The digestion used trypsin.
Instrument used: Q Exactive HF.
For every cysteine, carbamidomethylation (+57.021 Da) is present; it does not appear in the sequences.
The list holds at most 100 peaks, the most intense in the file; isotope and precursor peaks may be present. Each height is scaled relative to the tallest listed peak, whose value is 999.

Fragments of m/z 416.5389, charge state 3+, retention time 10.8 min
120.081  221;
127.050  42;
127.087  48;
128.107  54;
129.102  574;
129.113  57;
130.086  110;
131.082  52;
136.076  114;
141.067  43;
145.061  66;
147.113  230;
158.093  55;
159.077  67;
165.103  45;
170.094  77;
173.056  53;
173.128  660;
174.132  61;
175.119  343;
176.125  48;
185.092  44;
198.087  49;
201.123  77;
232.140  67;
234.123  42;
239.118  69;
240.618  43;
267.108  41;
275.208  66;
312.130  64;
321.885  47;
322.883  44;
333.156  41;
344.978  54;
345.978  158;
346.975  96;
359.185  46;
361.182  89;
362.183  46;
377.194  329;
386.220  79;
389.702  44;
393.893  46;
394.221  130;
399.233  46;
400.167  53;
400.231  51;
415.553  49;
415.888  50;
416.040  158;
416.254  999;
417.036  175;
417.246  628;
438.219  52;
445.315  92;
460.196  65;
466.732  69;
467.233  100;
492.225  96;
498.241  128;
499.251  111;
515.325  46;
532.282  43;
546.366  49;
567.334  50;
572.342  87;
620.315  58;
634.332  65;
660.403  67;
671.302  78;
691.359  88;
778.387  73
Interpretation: TVDGPSAKDW(ox)R (90%)
Modifications: oxidation on W10; Molecular formula: C53H82N16O19; Explained intensity: 27%; Backbone bonds with an ion: 9 of 10; Observed mass: 1246.595 Da; Order taken from the database: T1-V2
Peak identities: 175.119: y1; 377.194: y2; 492.225: y3; 620.315: y4; 691.359: y5; 778.387: y6; 389.702: y6^2; 438.219: y7^2; 466.732: y8^2; 201.123: b2; 158.093: y1-NH3; 359.185: y2-H2O; 173.128: a2; 499.251: int. PSAKD; 129.113: Imm-R; 174.132: a2 M+1; 176.125: y1 M+1